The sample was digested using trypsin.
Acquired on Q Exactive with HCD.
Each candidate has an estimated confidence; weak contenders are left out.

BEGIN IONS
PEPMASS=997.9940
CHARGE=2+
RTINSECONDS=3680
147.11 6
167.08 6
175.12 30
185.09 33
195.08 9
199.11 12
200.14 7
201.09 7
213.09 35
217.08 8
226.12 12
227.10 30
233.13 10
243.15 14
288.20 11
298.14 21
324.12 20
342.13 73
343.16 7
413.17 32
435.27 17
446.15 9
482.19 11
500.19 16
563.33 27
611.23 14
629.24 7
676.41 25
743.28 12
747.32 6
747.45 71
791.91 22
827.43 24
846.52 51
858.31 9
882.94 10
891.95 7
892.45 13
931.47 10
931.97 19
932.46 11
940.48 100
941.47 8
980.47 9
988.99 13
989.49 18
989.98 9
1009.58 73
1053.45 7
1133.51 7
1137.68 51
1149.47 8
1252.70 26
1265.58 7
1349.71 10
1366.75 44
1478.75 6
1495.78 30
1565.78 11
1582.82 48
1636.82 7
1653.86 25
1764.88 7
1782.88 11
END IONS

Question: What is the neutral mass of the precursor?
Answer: With 1.00728 as the proton mass, (m/z − 1.00728) × 2 = 1993.973 Da.

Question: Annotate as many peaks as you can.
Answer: {"y1": 175.12, "a2": 185.09, "b2-H2O": 195.08, "int PE-CO": 199.11, "int EA": 201.09, "b2": 213.09, "int SE": 217.08, "int PE": 227.10, "y2": 288.20, "int PEA": 298.14, "b3-H2O": 324.12, "b3": 342.13, "b4": 413.17, "y3": 435.27, "int SEND": 446.15, "b5-H2O": 482.19, "b5": 500.19, "y4": 563.33, "b6-H2O": 611.23, "b6": 629.24, "y5": 676.41, "b7": 743.28, "y6": 747.45, "y13^2": 791.91, "y14^2": 827.43, "y7": 846.52, "b8": 858.31, "y15-H2O^2": 882.94, "y15^2": 891.95, "y15^2+i": 892.45, "y16-H2O^2": 931.47, "y16-NH3^2": 931.97, "y16^2": 940.48, "precursor-H2O^2": 988.99, "precursor-NH3^2": 989.49, "y8": 1009.58, "y9": 1137.68, "b10": 1149.47, "y10": 1252.70, "y11-NH3": 1349.71, "y11": 1366.75, "y12-NH3": 1478.75, "y12": 1495.78, "y13-NH3": 1565.78, "y13": 1582.82, "y14-NH3": 1636.82, "y14": 1653.86, "y15-H2O": 1764.88, "y15": 1782.88}

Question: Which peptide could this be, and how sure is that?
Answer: DPEASENDKYVALQFLR
Estimated probability: 0.99